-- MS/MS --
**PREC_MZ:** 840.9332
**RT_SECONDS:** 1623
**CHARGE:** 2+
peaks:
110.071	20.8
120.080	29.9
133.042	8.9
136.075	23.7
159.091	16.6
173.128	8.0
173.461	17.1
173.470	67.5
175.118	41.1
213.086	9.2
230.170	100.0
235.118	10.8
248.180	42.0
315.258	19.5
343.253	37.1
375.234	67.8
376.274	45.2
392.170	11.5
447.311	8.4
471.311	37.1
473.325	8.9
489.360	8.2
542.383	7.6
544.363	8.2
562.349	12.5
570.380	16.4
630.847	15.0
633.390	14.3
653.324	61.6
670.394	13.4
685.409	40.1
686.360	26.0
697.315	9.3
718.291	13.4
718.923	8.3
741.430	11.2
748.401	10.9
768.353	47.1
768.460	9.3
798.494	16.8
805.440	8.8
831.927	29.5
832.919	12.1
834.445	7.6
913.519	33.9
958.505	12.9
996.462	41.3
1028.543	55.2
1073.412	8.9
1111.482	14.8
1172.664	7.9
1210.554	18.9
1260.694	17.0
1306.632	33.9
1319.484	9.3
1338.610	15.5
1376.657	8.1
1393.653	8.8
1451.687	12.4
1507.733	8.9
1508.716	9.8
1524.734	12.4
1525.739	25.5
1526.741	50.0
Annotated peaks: 175.118 = y1, 375.234 = y3, 653.324 = y5, 768.353 = y6, 996.462 = y8, 1111.482 = y9, 1210.554 = y10, 1338.610 = y11, 343.253 = b1, 471.311 = b2, 570.380 = b3, 685.409 = b4, 798.494 = b5, 913.519 = b6, 1028.543 = b7, 1306.632 = b9, 1393.653 = b10, 315.258 = a1, 542.383 = a3, 831.927 = prec-H2O 2+, 136.075 = imm. Y, 230.170 = cleaved tag
Top hit: [TMT6plex]-LQVDLDDYDSIR (confidence 0.99)
Mods: a TMT 6/10/11-plex tag on the N-terminus; Formula: C70[13C]4H118N17[15N]O26; Intensity explained: 53%; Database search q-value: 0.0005; Protein match: Mannan endo-1,6-alpha-mannosidase (CTHT_0000200, G0RXS3); Location: 29-40; Order not shown by the fragments: Y8-D9

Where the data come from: Sample from Thermochaetoides thermophila. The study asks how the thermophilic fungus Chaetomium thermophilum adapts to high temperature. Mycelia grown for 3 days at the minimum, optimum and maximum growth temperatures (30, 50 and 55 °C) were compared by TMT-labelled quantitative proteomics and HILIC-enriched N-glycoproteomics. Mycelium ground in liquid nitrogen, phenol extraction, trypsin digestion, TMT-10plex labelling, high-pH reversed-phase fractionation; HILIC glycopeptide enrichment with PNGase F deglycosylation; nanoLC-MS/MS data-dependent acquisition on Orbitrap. enzyme=trypsin. MS2 spectra: HCD, acquired on Q Exactive Plus.